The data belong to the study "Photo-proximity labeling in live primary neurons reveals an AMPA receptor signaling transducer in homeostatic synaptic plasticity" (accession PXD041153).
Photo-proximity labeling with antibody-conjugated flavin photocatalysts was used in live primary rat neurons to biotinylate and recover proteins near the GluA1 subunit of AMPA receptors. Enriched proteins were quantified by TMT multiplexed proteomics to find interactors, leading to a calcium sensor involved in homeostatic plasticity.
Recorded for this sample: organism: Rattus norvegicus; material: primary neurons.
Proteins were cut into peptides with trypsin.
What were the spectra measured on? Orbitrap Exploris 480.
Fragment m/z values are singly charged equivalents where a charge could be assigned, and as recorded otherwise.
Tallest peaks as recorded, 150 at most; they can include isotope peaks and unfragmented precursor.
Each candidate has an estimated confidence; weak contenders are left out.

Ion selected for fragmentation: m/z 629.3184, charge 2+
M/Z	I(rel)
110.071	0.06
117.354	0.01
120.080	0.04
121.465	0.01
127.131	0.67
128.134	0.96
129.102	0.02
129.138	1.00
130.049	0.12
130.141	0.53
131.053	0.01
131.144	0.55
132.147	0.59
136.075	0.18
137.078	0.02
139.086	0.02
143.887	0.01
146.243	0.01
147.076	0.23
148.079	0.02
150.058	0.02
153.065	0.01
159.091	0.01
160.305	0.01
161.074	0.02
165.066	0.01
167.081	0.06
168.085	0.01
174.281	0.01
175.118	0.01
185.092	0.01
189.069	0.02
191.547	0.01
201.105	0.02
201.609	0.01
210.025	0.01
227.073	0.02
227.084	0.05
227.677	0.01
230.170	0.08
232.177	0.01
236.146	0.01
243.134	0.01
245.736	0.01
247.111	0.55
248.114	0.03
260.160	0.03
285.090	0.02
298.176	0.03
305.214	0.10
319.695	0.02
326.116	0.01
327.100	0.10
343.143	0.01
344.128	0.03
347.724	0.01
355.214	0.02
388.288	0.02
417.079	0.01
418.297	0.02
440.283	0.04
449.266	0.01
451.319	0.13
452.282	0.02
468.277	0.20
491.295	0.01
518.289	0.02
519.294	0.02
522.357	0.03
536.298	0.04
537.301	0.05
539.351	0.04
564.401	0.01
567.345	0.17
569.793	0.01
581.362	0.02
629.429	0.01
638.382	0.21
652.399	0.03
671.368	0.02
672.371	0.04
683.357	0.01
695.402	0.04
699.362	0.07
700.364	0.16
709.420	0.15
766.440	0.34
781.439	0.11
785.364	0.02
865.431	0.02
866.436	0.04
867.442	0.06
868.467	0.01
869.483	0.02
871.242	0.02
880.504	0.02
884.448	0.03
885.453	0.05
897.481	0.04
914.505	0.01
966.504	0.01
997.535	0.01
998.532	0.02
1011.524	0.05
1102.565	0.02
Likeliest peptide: (tmtpro)-YVAAGMNPM [very high, 99%]
Formula: C49[13C]7H89N11[15N]2O15S2
Precursor error: +0.4 ppm
Share of listed intensity explained: 73%
Peptide ends: one end was not made by the enzyme
Peak annotations:
ion	m/z
reporter ion	127.131
reporter ion	128.134
reporter ion	129.138
reporter ion	130.141
reporter ion	131.144
reporter ion	132.147
imm(Y)	136.075
imm(Y) M+1	137.078
y1	150.058
internal-GM-28	161.074
internal-GM	189.069
y2	247.111
y2 M+1	248.114
whole tag	305.214
y3-18	343.143
y3-17	344.128
a1	440.283
b1	468.277
a2	539.351
b2	567.345
b3	638.382
b4	709.420
b5	766.440
a6	869.483
b6	897.481
b7	1011.524